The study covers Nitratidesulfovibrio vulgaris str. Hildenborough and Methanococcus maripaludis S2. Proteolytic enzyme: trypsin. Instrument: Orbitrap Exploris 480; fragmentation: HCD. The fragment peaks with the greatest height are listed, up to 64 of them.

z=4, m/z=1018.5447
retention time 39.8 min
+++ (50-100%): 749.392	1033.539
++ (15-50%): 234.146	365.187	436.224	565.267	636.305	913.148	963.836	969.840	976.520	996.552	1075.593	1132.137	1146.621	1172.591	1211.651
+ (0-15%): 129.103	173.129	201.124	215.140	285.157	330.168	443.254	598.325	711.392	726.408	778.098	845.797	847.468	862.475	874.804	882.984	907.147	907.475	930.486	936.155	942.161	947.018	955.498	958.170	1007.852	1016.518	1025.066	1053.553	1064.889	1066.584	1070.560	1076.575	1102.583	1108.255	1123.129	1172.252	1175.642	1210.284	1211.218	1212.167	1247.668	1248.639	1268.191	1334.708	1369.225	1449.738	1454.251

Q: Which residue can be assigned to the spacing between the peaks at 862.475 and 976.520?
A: The residue matching the gap of 114.045 is asparagine (N), residue mass 114.043.

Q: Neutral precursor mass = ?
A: 4070.150 Da = 4 × (m/z − 1.00728).

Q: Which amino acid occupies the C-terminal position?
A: The residue is lysine (K).

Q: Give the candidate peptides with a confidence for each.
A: ELGNLAKPTRDQKEIAQVGTISANSDSTIGNIIAEAMSK - 90%

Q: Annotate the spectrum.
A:
129.10 y1-H2O
173.13 internal IS-CO
201.12 internal IS
215.14 a2
234.15 y2
285.16 internal LGN
365.19 y3
436.22 y4
565.27 y5
598.33 b6
636.31 y6
726.41 b7
749.39 y7
845.80 b24³⁺
847.47 b15²⁺
862.48 y8
874.80 b25³⁺
882.98 b16²⁺
913.15 b26³⁺
942.16 b27³⁺
947.02 b17²⁺
976.52 y9
996.55 b18²⁺
1016.52 y10-NH3
1025.07 b19²⁺
1033.54 y10
1066.58 b20-H2O²⁺
1070.56 b31³⁺
1075.59 b20²⁺
1108.26 b32³⁺
1123.13 b21-H2O²⁺
1132.14 b21²⁺
1146.62 y11
1175.64 b22²⁺
1247.67 y12
1268.19 b24²⁺
1334.71 y13
1369.23 b26²⁺
1449.74 y14
1454.25 b28-H2O²⁺